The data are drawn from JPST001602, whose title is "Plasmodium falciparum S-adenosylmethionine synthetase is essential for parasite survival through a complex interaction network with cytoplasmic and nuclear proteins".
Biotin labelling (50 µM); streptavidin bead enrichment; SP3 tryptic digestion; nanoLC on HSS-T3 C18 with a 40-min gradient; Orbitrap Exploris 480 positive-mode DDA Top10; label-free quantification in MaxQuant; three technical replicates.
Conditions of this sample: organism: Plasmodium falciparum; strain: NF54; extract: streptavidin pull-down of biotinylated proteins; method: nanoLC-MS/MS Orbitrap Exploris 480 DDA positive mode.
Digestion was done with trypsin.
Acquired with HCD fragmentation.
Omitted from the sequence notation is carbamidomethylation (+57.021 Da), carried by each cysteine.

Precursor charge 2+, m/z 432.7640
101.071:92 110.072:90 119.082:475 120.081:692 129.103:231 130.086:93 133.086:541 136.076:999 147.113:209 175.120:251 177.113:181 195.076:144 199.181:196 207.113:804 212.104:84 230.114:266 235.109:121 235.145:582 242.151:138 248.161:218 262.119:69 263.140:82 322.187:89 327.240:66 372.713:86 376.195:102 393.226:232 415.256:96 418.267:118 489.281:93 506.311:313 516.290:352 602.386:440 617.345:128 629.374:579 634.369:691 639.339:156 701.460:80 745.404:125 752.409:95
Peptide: YVAIGITK
Certainty: 0.99
Chemical formula: C41H69N9O11
Share of listed intensity explained: 31%
Backbone bonds with an ion: 5 of 7
Observed mass: 863.513 Da
Order not fixed by the main ion series: A3-I4, G5-I6
Fragment assignments: imm Y (136.076), a2 (235.145), y6 (602.386), y1-H2O (129.103), y2 (248.161), y1 (147.113), int. AIG (242.151), y4 (418.267), y1-NH3 (130.086), b2 (263.140), y7 (701.460)